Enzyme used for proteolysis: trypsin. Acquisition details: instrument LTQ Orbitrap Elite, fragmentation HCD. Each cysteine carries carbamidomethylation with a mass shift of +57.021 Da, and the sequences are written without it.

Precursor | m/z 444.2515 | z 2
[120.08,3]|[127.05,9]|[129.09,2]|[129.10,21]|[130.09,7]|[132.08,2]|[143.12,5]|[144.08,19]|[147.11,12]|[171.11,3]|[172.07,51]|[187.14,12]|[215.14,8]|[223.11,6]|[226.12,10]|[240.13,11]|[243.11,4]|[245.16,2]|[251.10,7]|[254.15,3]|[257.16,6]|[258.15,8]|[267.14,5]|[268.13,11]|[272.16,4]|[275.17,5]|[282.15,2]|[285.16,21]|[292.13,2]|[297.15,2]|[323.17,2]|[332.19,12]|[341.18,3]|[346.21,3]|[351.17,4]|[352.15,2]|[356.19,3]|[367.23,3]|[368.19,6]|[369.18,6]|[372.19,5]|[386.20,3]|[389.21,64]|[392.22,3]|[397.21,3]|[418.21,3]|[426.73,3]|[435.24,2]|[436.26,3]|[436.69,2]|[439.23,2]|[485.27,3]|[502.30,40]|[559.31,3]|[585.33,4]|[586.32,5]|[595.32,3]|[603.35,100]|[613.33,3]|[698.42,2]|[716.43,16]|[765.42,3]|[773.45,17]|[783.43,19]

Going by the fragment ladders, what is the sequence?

A neutral mass of 886.488 Da follows from the precursor at m/z 444.2515 with charge 2+.

The y ladder begins at 19.018 (water plus a proton) and is read from the C-terminus:
y1 147.11: +128.09 = K
y2 275.17: +128.06 = Q
y3 332.19: +57.02 = G
y4 389.21: +57.02 = G
y5 502.30: +113.09 = L/I
y6 603.35: +101.05 = T
y7 716.43: +113.08 = L/I
y8 773.45: +57.02 = G
Delta (MH+ - last y): 114.05 = N

b fragments, read from the N-terminus, starting with one proton (1.007):
b2 172.07: +171.06 = possibly G + N
b3 285.16: +113.09 = L/I
b4 386.20: +101.04 = T
b 613.33: +227.13 = possibly A + R, or L/I + N, or Q + V
Last b ion to whole peptide (MH+, less water): 256.16 = possibly K + Q

The matching peptide is NGLTLGGQK; 886.487 Da is its calculated mass. These steps cannot tell L from I.

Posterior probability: 99%
Fragment assignments: y1+ 147.11 | y2+ 275.17 | y3+ 332.19 | y4+ 389.21 | y5+ 502.30 | y6+ 603.35 | y7+ 716.43 | y8+ 773.45 | b2+ 172.07 | b3+ 285.16 | b4+ 386.20 | b7+ 613.33 | y1-H2O+ 129.10 | y1-NH3+ 130.09 | y2-NH3+ 258.15 | y4-NH3+ 372.19 | y5-NH3+ 485.27 | y6-H2O+ 585.33 | y6-NH3+ 586.32 | y7-H2O+ 698.42 | b3-H2O+ 267.14 | b3-NH3+ 268.13 | b4-H2O+ 368.19 | b4-NH3+ 369.18 | b7-H2O+ 595.32 | a2+ 144.08 | a3+ 257.16 | p-H2O++ 435.24 | internal GL-CO 143.12 | internal GL 171.11 | internal LT-CO 187.14 | internal LT 215.14 | internal GGQ 243.11 | internal GLT-H2O 254.15 | internal GLT 272.16 | internal LGGQ 356.19